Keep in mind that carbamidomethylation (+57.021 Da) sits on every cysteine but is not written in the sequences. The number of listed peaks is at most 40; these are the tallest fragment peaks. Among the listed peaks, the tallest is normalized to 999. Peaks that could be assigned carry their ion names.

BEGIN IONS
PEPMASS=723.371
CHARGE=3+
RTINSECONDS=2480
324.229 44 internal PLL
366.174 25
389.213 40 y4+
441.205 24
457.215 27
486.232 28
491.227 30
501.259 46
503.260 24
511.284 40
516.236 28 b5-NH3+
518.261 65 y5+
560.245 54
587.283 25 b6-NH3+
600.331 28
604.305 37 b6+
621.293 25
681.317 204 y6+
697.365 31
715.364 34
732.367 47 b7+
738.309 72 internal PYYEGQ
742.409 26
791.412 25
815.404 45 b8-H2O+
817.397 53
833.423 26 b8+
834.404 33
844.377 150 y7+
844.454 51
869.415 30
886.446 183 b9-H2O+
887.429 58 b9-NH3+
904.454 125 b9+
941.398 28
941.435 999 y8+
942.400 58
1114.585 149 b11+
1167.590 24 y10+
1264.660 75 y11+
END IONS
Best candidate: LAAYNAQTAPLLPYYEGQGK
Chance of being right: 99%
Mods: none
Calculated mass: 2167.0950 Da
Share of listed intensity explained: 77%
Backbone bonds with an ion: 11 of 19
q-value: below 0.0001
Source protein: Adenylate kinase (adk, B8H4F5)
Position in protein: 145-164
Organism: Caulobacter vibrioides
Measured neutral mass: 2167.091 Da
Order not shown by the fragments: L1-A6, G17-K20

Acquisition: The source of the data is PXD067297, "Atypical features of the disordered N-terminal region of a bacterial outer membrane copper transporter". In terms of species, the sample is from Caulobacter vibrioides NA1000. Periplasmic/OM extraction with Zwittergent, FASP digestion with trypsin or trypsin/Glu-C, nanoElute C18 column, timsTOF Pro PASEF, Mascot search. Recorded for this sample: strain: NA1000; medium: PYE. Cleavage enzyme: trypsin. The instrument used was timsTOF Pro.